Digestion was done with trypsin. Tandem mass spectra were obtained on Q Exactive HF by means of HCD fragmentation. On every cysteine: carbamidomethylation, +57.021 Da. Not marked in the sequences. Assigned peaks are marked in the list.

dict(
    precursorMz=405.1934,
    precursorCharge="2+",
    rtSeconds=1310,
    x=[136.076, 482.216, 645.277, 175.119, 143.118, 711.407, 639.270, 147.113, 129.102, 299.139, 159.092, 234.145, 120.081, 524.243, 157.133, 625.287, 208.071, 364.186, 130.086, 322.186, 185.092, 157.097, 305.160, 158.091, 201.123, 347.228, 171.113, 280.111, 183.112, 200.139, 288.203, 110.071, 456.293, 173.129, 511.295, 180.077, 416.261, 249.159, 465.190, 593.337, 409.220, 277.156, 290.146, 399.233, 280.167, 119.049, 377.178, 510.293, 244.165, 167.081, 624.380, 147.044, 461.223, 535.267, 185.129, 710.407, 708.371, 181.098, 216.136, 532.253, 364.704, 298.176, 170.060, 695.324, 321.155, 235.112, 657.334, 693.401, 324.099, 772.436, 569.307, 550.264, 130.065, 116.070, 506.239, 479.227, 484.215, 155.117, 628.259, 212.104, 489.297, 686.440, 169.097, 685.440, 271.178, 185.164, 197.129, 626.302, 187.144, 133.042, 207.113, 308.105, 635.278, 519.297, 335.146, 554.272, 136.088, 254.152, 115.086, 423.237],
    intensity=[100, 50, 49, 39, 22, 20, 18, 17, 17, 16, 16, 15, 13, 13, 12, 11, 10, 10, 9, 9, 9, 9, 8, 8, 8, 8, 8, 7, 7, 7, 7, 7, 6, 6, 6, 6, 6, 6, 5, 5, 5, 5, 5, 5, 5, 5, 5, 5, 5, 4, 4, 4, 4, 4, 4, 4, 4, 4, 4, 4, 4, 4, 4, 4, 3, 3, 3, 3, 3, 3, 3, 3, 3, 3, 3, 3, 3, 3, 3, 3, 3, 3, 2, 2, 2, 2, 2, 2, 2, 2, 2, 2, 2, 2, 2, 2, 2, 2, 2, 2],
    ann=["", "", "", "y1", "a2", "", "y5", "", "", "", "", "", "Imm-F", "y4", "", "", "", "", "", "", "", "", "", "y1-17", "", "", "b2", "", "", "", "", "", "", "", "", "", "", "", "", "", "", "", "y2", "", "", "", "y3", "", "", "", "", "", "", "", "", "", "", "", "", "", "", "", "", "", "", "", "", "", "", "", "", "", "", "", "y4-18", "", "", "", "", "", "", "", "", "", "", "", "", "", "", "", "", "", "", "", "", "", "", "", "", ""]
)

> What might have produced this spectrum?
GLDFSDR 0.98

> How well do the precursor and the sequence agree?
Theoretical m/z = 405.1930, thus error = +0.9 ppm.

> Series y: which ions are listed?
y1, y2, y3, y4 and y5.